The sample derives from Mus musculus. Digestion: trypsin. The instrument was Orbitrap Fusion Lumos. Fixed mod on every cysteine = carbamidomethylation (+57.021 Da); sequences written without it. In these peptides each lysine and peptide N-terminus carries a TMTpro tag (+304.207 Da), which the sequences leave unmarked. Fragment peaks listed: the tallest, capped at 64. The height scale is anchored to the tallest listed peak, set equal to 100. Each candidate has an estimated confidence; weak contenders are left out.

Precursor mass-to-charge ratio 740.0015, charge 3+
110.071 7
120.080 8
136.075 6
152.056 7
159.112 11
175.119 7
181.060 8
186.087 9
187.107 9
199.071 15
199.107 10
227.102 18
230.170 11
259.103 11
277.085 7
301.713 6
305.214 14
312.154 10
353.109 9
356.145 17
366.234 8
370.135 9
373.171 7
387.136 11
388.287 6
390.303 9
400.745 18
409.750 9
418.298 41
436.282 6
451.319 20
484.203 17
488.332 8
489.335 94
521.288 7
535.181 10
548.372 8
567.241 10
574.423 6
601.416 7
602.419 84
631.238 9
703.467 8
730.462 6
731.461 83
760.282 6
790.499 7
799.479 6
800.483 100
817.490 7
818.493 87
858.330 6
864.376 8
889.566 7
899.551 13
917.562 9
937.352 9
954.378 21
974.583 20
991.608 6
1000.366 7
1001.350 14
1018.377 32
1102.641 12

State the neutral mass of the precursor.
2216.983 Da, calculated as (m/z − 1.00728) × 3.

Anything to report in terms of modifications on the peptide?
The answer is yes: oxidation on M13 and phosphorylation on S15.

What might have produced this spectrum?
- IALESVGQPEEQM(ox)ES(ph)GN (confidence 98%)

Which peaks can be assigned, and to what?
ion	m/z
internal SV-CO	159.112
internal GQ	186.087
internal SV	187.107
internal PE-CO	199.107
internal PE	227.102
y3-H3PO4	259.103
internal M(ox)E	277.085
cleaved tag	305.214
internal PEE	356.145
internal ESVG	373.171
a1	390.303
b1	418.298
internal QPEE	484.203
b2	489.335
y5-H3PO4	535.181
a3	574.423
b3	602.419
internal PEEQM(ox)	631.238
a4	703.467
b4	731.461
internal PEEQM(ox)E	760.282
a5	790.499
b5-H2O	800.483
b5	818.493
a6	889.566
b6-H2O	899.551
b6	917.562
b7	974.583
y9-H3PO4	1018.377
b8	1102.641

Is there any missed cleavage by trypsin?
No site was missed.

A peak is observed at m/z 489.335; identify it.
mz=489.335; ion=b2; description=the first 2 residues (IA), charge 1+